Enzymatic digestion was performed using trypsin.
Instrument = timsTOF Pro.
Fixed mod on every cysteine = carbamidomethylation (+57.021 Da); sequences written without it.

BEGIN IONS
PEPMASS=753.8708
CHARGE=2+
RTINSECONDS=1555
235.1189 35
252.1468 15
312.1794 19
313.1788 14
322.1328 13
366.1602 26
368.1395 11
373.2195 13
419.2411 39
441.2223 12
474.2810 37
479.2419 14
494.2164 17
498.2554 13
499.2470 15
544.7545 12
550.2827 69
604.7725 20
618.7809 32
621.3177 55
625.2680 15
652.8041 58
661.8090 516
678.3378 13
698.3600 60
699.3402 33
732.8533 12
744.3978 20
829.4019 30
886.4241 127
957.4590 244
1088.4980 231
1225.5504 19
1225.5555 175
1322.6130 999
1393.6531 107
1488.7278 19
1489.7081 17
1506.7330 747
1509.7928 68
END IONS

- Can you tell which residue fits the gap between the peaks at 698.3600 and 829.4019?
  Gap 131.0419: methionine (M), residue mass 131.0405.

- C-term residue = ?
  Arginine (R)

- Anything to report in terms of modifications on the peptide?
  No reportable modification.

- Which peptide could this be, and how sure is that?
  LAPHMAGMSIGEHR - 0.99

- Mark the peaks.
  235.1189 -> int(PH); 312.1794 -> y2; 366.1602 -> int(PHM); 419.2411 -> b4; 441.2223 -> y3; 494.2164 -> int(PHMAG); 544.7545 -> y10(2+); 550.2827 -> b5; 604.7725 -> y11-17(2+); 621.3177 -> b6; 652.8041 -> y12-18(2+); 661.8090 -> y12(2+); 678.3378 -> b7; 698.3600 -> y6; 829.4019 -> y7; 886.4241 -> y8; 957.4590 -> y9; 1088.4980 -> y10; 1225.5555 -> y11; 1322.6130 -> y12; 1393.6531 -> y13; 1506.7330 -> precursor

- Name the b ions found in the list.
  b4, b5, b6 and b7.

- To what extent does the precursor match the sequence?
  The theoretical m/z is 753.8688, which gives an error of +2.6 ppm.